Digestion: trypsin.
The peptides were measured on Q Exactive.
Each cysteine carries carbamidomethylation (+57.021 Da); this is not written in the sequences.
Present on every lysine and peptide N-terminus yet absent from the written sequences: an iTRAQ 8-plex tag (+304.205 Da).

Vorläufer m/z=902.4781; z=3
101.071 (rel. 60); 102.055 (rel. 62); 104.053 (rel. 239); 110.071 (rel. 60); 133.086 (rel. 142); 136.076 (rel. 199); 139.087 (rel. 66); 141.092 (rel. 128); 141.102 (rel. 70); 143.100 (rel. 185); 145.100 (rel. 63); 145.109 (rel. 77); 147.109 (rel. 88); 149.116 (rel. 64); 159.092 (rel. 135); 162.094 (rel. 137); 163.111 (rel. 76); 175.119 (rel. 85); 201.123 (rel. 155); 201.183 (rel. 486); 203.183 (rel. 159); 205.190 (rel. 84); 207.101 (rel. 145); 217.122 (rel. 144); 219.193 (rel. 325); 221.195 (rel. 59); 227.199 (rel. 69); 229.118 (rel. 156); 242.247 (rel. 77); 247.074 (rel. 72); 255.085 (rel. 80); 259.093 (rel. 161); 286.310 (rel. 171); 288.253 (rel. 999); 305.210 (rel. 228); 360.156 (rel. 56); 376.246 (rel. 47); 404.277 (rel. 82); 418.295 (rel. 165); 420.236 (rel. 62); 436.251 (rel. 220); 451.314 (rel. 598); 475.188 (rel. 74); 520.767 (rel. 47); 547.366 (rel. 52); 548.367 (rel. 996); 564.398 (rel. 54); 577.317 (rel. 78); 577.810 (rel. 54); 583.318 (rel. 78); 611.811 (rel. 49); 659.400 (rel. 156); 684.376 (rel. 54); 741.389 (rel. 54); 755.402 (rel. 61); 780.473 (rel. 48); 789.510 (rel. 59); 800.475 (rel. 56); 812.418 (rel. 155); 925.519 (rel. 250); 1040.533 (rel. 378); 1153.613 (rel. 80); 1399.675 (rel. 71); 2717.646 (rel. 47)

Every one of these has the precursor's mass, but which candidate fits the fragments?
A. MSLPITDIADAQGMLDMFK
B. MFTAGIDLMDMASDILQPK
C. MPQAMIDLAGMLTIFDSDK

Candidate B, MFTAGIDLMDMASDILQPK. Counting the matched b and y ions gives 2 for A, 11 for B and 2 for C.

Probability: 99%
Marked peaks: 101.071 (immonium Q), 104.053 (immonium M), 305.210 (whole tag), 360.156 (int(DLM)), 436.251 (b1), 451.314 (y1), 548.367 (y2), 583.318 (b2), 659.400 (y3-NH3), 755.402 (b4), 789.510 (y4), 812.418 (b5), 925.519 (b6), 1040.533 (b7), 1153.613 (b8), 1399.675 (b10)